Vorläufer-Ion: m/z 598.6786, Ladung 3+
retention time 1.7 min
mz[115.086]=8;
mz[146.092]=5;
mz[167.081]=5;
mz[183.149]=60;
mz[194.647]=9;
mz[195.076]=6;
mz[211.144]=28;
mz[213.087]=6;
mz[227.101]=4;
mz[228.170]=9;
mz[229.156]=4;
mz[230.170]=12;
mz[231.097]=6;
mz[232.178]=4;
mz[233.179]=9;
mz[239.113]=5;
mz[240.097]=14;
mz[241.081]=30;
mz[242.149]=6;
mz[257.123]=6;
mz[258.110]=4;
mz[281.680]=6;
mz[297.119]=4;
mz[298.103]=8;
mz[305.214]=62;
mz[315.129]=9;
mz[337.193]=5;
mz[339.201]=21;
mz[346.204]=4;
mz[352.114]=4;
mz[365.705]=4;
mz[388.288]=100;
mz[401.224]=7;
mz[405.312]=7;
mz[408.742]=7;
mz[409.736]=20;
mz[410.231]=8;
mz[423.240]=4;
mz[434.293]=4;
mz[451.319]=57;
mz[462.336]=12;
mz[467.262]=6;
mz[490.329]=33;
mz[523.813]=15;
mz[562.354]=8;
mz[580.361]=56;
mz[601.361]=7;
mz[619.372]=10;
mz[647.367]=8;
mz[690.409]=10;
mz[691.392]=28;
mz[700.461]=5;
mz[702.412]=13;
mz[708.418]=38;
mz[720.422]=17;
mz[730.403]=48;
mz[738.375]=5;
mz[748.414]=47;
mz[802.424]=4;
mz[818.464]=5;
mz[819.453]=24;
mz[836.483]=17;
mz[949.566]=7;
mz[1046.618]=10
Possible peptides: {"EEGK[+304.2071]PLQQEK[+304.2071]": 0.99}
Formula: C66[13C]14H134N16[15N]4O25
Intensity explained: 74%
Protein match: Neurofilament medium polypeptide (NEFM, P07197)
Species: Homo sapiens
Fragment assignments: 183.149 = PL-CO internal; 211.144 = PL internal; 231.097 = a2; 240.097 = QE-H2O internal; 241.081 = b2-H2O; 242.149 = LQ internal; 257.123 = QQ internal; 258.110 = QE internal; 281.680 = y2-H2O++; 298.103 = b3-H2O; 305.214 = whole tag; 339.201 = PLQ internal; 346.204 = y3-NH3++; 365.705 = b4-H2O++; 409.736 = y4-H2O++; 410.231 = y4-NH3++; 423.240 = b5++; 434.293 = y1-NH3; 451.319 = y1; 462.336 = GK[+304.2071]-CO internal; 467.262 = PLQQ internal; 490.329 = GK[+304.2071] internal; 523.813 = y6++; 562.354 = y2-H2O; 580.361 = y2; 601.361 = EGK[+304.2071]-H2O internal; 619.372 = EGK[+304.2071] internal; 690.409 = y3-H2O; 691.392 = y3-NH3; 708.418 = y3; 720.422 = a4; 730.403 = b4-H2O; 748.414 = b4; 818.464 = y4-H2O; 819.453 = y4-NH3; 836.483 = y4; 949.566 = y5; 1046.618 = y6

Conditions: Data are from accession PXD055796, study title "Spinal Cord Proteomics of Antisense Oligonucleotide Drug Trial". Species sampled: Homo sapiens. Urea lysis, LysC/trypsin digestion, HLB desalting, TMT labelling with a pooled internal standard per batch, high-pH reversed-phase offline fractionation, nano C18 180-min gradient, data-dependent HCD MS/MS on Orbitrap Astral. Sample conditions: run type: fraction series; material: spinal cord tissue; extract: high-pH reversed-phase peptide fraction; fraction: 55. Digestion protease: trypsin. Fragment spectra were generated by HCD and measured on Orbitrap Astral.